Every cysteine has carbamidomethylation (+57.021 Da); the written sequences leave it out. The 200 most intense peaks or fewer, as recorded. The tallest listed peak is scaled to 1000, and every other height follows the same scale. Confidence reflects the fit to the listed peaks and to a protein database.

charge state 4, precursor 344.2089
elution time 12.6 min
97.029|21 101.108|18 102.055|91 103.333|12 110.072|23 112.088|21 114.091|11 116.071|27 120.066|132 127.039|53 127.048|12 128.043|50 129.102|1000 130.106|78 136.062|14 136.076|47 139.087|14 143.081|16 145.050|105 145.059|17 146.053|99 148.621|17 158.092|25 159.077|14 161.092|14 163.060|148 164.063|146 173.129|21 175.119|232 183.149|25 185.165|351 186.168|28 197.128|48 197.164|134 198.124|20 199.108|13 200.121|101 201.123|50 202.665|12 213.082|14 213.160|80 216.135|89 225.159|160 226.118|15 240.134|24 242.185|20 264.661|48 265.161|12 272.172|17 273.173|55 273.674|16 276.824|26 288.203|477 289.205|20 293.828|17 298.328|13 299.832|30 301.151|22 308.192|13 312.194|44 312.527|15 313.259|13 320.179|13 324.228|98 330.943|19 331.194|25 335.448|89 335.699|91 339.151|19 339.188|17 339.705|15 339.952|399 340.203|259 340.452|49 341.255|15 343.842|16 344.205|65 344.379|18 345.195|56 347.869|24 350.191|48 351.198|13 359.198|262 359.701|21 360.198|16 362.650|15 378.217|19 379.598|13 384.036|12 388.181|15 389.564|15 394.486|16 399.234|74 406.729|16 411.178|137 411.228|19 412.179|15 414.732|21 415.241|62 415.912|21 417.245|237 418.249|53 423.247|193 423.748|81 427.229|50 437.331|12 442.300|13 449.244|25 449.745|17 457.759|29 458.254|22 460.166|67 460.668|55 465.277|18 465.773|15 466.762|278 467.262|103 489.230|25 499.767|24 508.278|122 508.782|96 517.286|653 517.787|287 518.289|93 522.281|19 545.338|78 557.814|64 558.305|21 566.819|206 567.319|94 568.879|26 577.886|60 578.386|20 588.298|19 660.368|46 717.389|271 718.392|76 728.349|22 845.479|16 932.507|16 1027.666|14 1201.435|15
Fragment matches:
ion	m/z
y1 +R	175.119
y2 +L	288.203
y3 +E	417.245
y4 +K	545.338
y4^2	273.173
y5 +D	660.368
y6 +G	717.389
y6^2	359.198
y7 +K	845.479
y7^2	423.247
y8 +S	932.507
y8^2	466.762
y9^2 +T	517.286
y10^2 +V	566.819
y10^3	378.217
y11^3 +L	415.912
b2 +KL	242.185
b3 +V	341.255
b4 +T	442.300
b8^2	415.241
y1-17	158.092
y3-18	399.234
y3-18^2	200.121
y4-17^2	264.661
y6-18^2	350.191
y7-17^2	414.732
y8-18^2	457.759
y8-17^2	458.254
y9-18^2	508.278
y10-18^2	557.814
y10-17^2	558.305
b2-17	225.159
b3-17	324.228
b8-17^2	406.729
a1	101.108
a3	313.259
prec-18^4	339.705
prec-17^4	339.952
prec^4	344.205
internal VT-28	173.129
internal LV-28	185.165
internal SK-18	198.124
internal VT	201.123
internal LV	213.160
internal SK	216.135
internal KGD	301.151
internal SKGD	388.181
Imm-E	102.055
Imm-R-17	112.088
internal LV-28 isotope	186.168
y4-17^2 isotope	265.161
y4^2 isotope	273.674
y2 isotope	289.205
prec-17^4 isotope	340.203
prec-17^4 2nd isotope	340.452
y6^2 isotope	359.701
y3 isotope	418.249
y7^2 isotope	423.748
y8^2 isotope	467.262
y9-18^2 isotope	508.782
y9^2 isotope	517.787
y9^2 2nd isotope	518.289
y10^2 isotope	567.319
y6 isotope	718.392
Sequence: KLVTSKGDKELR
How sure: 99%
Also possible: none
Modified residues: none
Monoisotopic mass: 1372.8038 Da
Mass error: +1.9 ppm
Intensity explained: 64%
Protein: Fibrinogen alpha chain (FGA, P02671)
Protein positions: 432-443
Precursor neutral mass: 1372.806 Da
Stretches of unproven order: none

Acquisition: Sample origin: Homo sapiens. The technique used to fragment the peptides was HCD.